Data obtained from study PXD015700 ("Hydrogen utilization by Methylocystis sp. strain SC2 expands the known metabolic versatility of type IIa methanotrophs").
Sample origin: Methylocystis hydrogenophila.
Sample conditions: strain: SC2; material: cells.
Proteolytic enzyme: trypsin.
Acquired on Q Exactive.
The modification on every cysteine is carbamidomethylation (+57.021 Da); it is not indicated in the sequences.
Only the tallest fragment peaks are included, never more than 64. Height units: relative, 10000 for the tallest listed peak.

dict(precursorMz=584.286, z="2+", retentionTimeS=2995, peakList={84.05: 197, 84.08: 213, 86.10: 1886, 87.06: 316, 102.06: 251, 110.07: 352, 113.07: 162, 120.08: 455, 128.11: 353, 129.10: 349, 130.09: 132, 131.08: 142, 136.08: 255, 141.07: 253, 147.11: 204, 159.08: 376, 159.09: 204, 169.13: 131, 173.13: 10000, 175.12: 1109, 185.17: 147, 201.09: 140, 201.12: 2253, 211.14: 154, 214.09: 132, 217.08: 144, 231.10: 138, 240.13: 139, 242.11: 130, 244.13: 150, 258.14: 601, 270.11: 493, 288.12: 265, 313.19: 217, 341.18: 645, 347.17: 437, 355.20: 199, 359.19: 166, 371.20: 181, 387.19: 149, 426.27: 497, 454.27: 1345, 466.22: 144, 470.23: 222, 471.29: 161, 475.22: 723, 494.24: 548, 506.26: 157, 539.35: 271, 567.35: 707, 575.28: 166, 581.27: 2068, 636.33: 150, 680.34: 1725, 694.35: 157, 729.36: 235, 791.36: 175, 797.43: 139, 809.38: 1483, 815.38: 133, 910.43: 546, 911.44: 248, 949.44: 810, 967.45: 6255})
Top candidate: SIGTEVSFGDR - 0.99
PTMs: none | Bonds covered: 8 of 10 | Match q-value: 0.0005 | Source protein: Aspartate-semialdehyde dehydrogenase (asd, A0ABX6EF41) | Protein positions: 40-50 | Order not fixed by the main ion series: S1-I2, G9-D10
Ion assignments:
ion	m/z
y1	175.12
y3	347.17
y4	494.24
y5	581.27
y6	680.34
y7	809.38
y8	910.43
y9	967.45
b2	201.12
b3	258.14
b4	359.19
y9-H2O	949.44
y9-H2O(2+)	475.22
b3-H2O	240.13
b4-H2O	341.18
b5-H2O	470.23
a2	173.13
p-H2O(2+)	575.28
GT-CO internal	131.08
GT-H2O internal	141.07
GT internal	159.08
TE internal	231.10
GTE-H2O internal	270.11
GTE internal	288.12
GTEV internal	387.19
immonium E-H2O	84.05
immonium L/I	86.10
immonium E	102.06
immonium F	120.08